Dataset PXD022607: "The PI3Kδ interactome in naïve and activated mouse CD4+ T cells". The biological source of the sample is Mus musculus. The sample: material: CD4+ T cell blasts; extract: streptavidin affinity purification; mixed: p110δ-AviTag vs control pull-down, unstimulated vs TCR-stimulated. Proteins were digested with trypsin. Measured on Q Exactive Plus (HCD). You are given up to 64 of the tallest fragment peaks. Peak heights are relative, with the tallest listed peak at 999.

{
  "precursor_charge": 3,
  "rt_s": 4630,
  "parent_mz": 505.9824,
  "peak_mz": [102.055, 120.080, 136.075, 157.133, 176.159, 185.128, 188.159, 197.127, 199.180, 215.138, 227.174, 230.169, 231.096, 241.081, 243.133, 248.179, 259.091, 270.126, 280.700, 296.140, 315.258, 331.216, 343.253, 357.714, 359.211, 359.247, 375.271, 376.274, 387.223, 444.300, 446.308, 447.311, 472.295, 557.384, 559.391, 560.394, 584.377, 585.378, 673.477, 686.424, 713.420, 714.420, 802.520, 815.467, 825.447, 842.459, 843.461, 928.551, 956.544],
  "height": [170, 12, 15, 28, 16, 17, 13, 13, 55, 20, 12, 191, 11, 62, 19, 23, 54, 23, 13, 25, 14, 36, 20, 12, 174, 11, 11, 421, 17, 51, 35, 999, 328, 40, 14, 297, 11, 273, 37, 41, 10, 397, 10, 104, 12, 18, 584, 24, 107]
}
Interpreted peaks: {"376.274": "y1", "447.311": "y2", "560.394": "y3", "280.700": "y3²⁺", "673.477": "y4", "802.520": "y5", "359.211": "b1", "472.295": "b2", "585.378": "b3", "714.420": "b4", "843.461": "b5", "956.544": "b6", "359.247": "y1-NH3", "825.447": "b5-H2O", "331.216": "a1", "444.300": "a2", "557.384": "a3", "686.424": "a4", "815.467": "a5", "928.551": "a6", "157.133": "internal-IA-CO", "185.128": "internal-IA", "199.180": "internal-LI-CO", "215.138": "internal-IE-CO", "227.174": "internal-LI", "231.096": "internal-EE-CO", "241.081": "internal-EE-H2O", "243.133": "internal-IE", "259.091": "internal-EE", "102.055": "immonium E", "230.169": "intact tag"}
Ranked matches:
#1 [TMT6plex]-ELIEELIAK[TMT6plex]: 99%
Intensity explained: 94%
Source protein: Nucleolar protein 14 (Nop14, Q8R3N1)
Position in protein: 189-197
Taxon: Mus musculus
Neutral mass: 1514.925 Da